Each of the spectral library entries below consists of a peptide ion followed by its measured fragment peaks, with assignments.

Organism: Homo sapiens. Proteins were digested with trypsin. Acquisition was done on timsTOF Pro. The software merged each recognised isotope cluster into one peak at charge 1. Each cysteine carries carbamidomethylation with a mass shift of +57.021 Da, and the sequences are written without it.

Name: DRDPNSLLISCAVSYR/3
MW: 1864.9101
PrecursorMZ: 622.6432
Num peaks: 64
248.07 4 internal SC
319.10 5
331.14 3 internal CAV
335.13 3
343.15 6 b6^2+
374.67 3
385.25 4
387.16 5 b3
391.18 5 b7-NH3^2+
399.68 4 b7^2+
425.21 15 y3
447.72 5 b8-NH3^2+
457.23 4
476.21 3
493.25 4
499.28 3
503.77 4 b9-H2O^2+
524.28 10 y4
543.33 5
551.47 3
553.28 6
573.28 5
580.25 4 b5-H2O
595.32 29 y5
598.26 19 b5
641.32 6
651.34 9
657.29 5 a6
667.28 22 b6-H2O
675.33 6
685.29 33 b6
755.35 17 y6
756.36 8 b14-NH3^2+
770.38 6 a7
771.38 6
779.36 5
781.37 9
788.37 4
790.36 11
798.38 49 b7
814.41 6
825.37 4
842.38 100 y7
852.44 4
883.46 13
885.47 3
890.43 6
911.46 64 b8
916.43 5
919.46 5
928.46 4
955.48 13 y8
956.47 20
958.47 7
959.46 8
996.55 9
1002.51 7
1025.54 5
1068.55 6 y9
1111.58 4 b10
1204.53 4
1214.58 3
1243.55 3
1247.69 4
How sure: 99%

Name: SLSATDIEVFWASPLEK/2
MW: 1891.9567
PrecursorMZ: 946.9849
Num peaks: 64
242.18 17
289.16 18
331.12 16
443.23 18
457.23 17 internal DIEV
470.22 17
473.28 24
486.29 88 y4
547.28 28
557.25 39 b6-H2O
569.19 21
573.33 100 y5
581.34 20
615.37 17
644.36 76 y6
670.34 30 b7-H2O
687.37 28
727.37 16
730.38 19
786.37 24
799.38 23 b8-H2O
811.76 40
830.44 48 y7
831.44 60
833.72 16
838.93 18
839.09 26
882.11 17
898.85 16
899.41 31
915.13 22
927.52 21
938.46 20 p-NH3^2+
939.08 29
944.35 18
964.11 25
973.48 17
977.51 46 y8
1016.00 19
1021.47 30
1028.09 21
1035.17 30
1053.56 17
1054.77 17
1076.58 23 y9
1089.03 16
1098.48 20
1099.91 16
1102.56 16
1131.65 18
1134.71 23
1149.53 77
1182.84 18
1184.81 24
1204.56 16
1205.62 98 y10
1249.59 17 b11
1250.56 26
1252.84 28
1265.56 20
1273.73 41
1319.72 19
1433.71 39 y12
1576.78 24
How sure: 99%